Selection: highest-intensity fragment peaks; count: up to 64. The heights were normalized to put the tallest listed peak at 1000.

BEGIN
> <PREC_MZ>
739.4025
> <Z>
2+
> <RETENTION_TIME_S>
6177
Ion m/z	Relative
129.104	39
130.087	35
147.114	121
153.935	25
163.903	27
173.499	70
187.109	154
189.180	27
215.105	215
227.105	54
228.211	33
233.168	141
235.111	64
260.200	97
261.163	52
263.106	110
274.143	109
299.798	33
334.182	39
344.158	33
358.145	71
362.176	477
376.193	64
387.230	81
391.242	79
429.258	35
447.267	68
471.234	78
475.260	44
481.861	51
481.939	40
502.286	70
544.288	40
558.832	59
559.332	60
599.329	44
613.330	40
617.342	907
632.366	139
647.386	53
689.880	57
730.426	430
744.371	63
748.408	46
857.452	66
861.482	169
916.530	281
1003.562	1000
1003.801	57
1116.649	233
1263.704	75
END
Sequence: VDFLSK[Carboxymethyl]LPEMLK
Confidence in the match: 75%
Neutral mass: 1476.790 Da
Assigned peaks: 1003.562 [y8], 617.342 [y5], 362.176 [b3], 730.426 [y6], 916.530 [y7], 1116.649 [y9], 215.105 [b2], 861.482 [b7], 187.109 [a2], 233.168 [internal-FL-CO], 632.366 [y10(2+)], 147.114 [y1], 263.106 [internal-DF], 274.143 [internal-SK[Carboxymethyl]], 260.200 [y2], 387.230 [internal-LSK[Carboxymethyl]], 391.242 [y3], 471.234 [internal-LPEM], 1263.704 [y10], 358.145 [internal-PEM], 502.286 [y8(2+)], 447.267 [a4], 235.111 [internal-DF-CO], 376.193 [internal-DFL], 559.332 [y9(2+) M+1], 558.832 [y9(2+)], 689.880 [y11(2+)], 227.105 [internal-PE], 261.163 [internal-FL], 748.408 [b6], 599.329 [y5-H2O], 475.260 [b4], 544.288 [b9(2+)], 334.182 [a3], 129.104 [y1-H2O], 130.087 [y1-NH3]

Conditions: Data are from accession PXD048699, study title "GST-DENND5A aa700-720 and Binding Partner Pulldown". Taxon: Rattus norvegicus. Protease used: trypsin. Recorded on Orbitrap Fusion.